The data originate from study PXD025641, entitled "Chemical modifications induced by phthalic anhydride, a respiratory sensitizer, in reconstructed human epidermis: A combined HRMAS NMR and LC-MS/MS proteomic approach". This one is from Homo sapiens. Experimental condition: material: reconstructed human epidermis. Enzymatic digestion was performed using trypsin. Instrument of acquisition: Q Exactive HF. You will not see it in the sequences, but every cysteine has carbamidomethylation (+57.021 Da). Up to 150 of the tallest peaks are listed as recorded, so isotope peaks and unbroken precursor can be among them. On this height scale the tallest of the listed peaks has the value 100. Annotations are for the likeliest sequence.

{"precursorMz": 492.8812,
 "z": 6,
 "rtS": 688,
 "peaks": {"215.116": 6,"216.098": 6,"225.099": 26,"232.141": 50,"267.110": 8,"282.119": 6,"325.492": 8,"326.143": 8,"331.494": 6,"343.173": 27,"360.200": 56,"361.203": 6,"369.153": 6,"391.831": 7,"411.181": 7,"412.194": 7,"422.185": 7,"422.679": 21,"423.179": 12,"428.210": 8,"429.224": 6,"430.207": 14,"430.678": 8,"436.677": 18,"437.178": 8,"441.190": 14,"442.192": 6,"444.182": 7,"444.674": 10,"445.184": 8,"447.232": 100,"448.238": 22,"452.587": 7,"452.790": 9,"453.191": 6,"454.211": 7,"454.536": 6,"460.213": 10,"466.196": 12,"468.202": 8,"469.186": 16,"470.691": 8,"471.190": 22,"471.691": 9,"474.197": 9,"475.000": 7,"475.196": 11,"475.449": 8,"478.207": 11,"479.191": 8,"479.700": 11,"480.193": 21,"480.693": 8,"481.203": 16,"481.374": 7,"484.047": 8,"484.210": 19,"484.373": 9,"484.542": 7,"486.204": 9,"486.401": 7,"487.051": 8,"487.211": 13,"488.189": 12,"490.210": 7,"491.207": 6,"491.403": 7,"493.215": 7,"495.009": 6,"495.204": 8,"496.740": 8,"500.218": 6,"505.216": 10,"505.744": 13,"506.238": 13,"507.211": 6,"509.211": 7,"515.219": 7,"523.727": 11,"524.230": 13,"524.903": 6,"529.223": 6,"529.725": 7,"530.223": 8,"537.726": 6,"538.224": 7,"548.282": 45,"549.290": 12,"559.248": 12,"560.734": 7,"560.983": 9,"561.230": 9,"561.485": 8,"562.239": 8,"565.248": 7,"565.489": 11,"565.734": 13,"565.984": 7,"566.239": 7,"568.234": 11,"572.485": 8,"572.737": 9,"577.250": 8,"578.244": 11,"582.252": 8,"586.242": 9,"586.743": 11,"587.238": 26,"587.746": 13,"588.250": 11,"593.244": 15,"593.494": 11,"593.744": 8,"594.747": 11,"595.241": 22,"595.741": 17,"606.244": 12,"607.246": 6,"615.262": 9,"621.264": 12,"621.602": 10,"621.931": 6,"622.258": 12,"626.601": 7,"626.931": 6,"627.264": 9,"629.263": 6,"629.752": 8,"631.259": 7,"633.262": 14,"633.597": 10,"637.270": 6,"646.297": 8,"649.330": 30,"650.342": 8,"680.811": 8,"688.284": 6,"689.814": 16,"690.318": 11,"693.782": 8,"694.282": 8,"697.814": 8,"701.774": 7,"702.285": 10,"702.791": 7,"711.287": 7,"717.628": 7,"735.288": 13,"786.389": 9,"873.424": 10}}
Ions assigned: 232.141 is y_2 +GR, 360.200 is y_3 +Q, 447.232 is y_4 +S, 548.282 is y_5 +T, 649.330 is y_6 +T, 786.389 is y_7 +H, 873.424 is y_8 +S, 505.744 is y_9^2 +H, 412.194 is y_11^3 +SH, 646.297 is y_12^2 +G, 689.814 is y_13^2 +S, 460.213 is y_13^3, 559.248 is y_16^3 +SGH[Oxidation], 626.601 is y_18^3 +DS, 486.204 is b_4, 445.184 is b_7^2 +HEH, 326.143 is b_8^3 +S, 711.287 is b_13^2, 215.116 is y_2-NH3, 343.173 is y_3-NH3, 429.224 is y_4-H2O, 430.207 is y_4-NH3, 428.210 is y_8-H2O^2, 496.740 is y_9-H2O^2, 680.811 is y_13-H2O^2, 468.202 is b_4-H2O, 469.186 is b_4-NH3, 606.244 is b_5-NH3, 735.288 is b_6-NH3, 436.677 is b_7-NH3^2, 479.700 is b_8-H2O^2, 480.193 is b_8-NH3^2, 529.725 is b_9-NH3^2, 586.743 is b_10-H2O^2, 587.238 is b_10-NH3^2, 702.285 is b_13-H2O^2, 216.098 is SQ internal, 225.099 is HS internal, 267.110 is HE internal, 282.119 is GSH internal, 369.153 is SGSH internal, 361.203 is y_3 isotope, 437.178 is b_7-NH3^2 isotope, 448.238 is y_4 isotope, 480.693 is b_8-NH3^2 isotope, 530.223 is b_9-NH3^2 isotope, 549.290 is y_5 isotope, 607.246 is b_5-NH3 isotope, 626.931 is y_18^3 isotope, 627.264 is y_18^3 2nd isotope, 690.318 is y_13^2 isotope, 702.791 is b_13-H2O^2 isotope
Best candidate: QGYHHEHSVDSSGH[Oxidation]SGSHHSHTTSQGR
Est. probability: 0.40
Other contenders: QGYHHEH[Oxidation]SVDSSGHSGSHHSHTTSQGR, probability 0.20; QGYHHEHSVDSSGHSGSH[Oxidation]HSHTTSQGR, probability 0.05